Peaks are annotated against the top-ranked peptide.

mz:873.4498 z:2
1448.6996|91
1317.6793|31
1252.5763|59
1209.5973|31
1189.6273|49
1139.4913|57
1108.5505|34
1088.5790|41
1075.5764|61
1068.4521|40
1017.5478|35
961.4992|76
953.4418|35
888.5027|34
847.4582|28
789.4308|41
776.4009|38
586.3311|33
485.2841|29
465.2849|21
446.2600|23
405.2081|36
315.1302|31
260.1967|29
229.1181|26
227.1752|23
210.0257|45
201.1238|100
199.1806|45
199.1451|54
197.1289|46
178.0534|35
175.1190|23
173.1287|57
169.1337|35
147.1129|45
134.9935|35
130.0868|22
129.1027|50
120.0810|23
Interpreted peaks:
175.1190 → y1 +R
953.4418 → y8
1068.4521 → y9 +D
1139.4913 → y10 +A
1252.5763 → y11 +L
1448.6996 → y13 +PV
199.1451 → b2 +VV
120.0810 → imm(F)
Shortlist:
  VVVPVLADSFEQEASR (90%)
Modifications: none
Theoretical neutral mass: 1744.8996 Da
Share of listed intensity explained: 23%
Backbone bonds with an ion: 7 of 15
Residues the ladder does not order: P4-V5, S9-S15

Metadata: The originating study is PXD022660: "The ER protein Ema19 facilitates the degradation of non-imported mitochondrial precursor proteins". The study covers Chlamydomonas reinhardtii and Saccharomyces cerevisiae. Digestion protease: trypsin. Acquisition instrument: Q Exactive HF. The software merged each recognised isotope cluster into one peak at charge 1.